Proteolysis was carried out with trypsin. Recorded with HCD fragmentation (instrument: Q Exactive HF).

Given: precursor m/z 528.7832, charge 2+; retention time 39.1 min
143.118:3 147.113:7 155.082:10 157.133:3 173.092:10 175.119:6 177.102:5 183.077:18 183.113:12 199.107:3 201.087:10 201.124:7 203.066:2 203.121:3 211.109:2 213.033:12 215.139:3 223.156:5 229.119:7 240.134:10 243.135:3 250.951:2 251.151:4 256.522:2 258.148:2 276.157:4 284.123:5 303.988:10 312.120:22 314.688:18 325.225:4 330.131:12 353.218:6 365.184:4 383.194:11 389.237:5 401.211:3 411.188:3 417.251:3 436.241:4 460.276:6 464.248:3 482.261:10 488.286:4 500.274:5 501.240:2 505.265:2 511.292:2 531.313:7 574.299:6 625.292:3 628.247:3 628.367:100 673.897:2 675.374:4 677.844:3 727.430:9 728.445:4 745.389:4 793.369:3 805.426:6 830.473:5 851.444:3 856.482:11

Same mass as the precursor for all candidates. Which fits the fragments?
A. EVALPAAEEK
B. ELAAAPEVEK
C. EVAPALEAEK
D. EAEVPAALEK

Option D: EAEVPAALEK. Number of matched b and y ions: 3 for A, 3 for B, 3 for C and 11 for D.

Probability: 0.99
Marked peaks:
628.367 → y(6)
312.120 → b(3)-H2O
314.688 → y(6)++
183.077 → b(2)-H2O
330.131 → b(3)
856.482 → y(8)
173.092 → a(2)
240.134 → internal PAA
482.261 → internal PAALE
201.087 → b(2)
727.430 → y(7)
147.113 → y(1)
531.313 → y(5)
229.119 → internal EV
201.124 → internal EV-CO
353.218 → internal PAAL
460.276 → y(4)
389.237 → y(3)
276.157 → y(2)
215.139 → internal LE-CO
411.188 → b(4)-H2O
243.135 → internal LE
211.109 → internal EV-H2O
258.148 → y(2)-H2O